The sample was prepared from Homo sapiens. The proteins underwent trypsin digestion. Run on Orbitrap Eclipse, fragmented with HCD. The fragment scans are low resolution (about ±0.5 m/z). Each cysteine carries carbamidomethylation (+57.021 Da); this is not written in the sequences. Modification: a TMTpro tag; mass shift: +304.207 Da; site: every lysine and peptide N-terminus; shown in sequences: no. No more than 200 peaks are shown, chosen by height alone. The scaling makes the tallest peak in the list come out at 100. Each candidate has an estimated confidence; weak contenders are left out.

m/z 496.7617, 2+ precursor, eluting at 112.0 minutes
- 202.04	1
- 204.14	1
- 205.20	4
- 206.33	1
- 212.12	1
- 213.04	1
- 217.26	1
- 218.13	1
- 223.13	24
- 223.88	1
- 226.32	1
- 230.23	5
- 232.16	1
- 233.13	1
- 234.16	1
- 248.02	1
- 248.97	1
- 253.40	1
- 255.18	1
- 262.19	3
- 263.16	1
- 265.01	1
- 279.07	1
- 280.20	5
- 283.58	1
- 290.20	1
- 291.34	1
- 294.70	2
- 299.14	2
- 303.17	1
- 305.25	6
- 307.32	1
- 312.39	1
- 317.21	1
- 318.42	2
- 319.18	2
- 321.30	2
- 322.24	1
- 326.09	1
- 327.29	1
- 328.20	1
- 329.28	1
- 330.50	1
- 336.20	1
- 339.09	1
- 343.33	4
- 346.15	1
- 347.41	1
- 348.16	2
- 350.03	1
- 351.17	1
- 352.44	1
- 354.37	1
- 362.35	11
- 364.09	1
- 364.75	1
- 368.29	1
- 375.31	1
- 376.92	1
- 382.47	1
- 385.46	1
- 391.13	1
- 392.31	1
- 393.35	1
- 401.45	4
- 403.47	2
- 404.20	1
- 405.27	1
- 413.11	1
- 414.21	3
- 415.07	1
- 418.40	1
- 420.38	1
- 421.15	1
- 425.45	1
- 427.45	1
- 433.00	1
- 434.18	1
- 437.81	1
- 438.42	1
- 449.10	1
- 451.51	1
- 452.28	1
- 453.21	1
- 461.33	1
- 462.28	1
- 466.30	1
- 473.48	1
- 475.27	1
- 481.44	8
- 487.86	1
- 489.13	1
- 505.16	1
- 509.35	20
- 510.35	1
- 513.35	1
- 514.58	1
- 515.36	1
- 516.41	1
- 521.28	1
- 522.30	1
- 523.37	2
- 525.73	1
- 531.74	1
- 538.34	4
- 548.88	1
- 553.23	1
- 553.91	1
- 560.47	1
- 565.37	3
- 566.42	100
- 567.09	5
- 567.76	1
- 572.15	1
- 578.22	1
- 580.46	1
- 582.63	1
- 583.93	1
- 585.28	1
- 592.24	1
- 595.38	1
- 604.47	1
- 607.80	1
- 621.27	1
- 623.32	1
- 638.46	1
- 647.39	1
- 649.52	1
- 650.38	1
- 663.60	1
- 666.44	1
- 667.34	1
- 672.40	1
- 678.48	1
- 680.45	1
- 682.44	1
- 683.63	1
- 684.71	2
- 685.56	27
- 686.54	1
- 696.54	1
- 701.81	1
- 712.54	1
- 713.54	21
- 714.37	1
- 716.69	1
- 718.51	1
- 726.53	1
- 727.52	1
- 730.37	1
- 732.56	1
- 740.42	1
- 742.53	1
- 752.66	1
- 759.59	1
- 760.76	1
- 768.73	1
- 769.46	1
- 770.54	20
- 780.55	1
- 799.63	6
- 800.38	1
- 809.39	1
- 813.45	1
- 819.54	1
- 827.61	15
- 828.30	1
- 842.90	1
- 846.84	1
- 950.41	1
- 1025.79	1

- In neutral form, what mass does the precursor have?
  991.509 Da, which is the difference m/z − 1.00728 multiplied by 2.

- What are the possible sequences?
  GFGFGGF 0.99

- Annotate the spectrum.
  223.13	y2
280.20	y3
362.35	b1
509.35	b2
566.42	b3
713.54	b4
770.54	b5
827.61	b6
205.20	y2-H2O
262.19	y3-H2O
481.44	a2
538.34	a3
685.56	a4
799.63	a6
510.35	b2 iso1
714.37	b4 iso1

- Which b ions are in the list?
  b1, b2, b3, b4, b5 and b6.

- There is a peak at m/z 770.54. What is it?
  The peak at m/z 770.54 is assigned to b5, which represents the first 5 residues (GFGFG), charge 1+.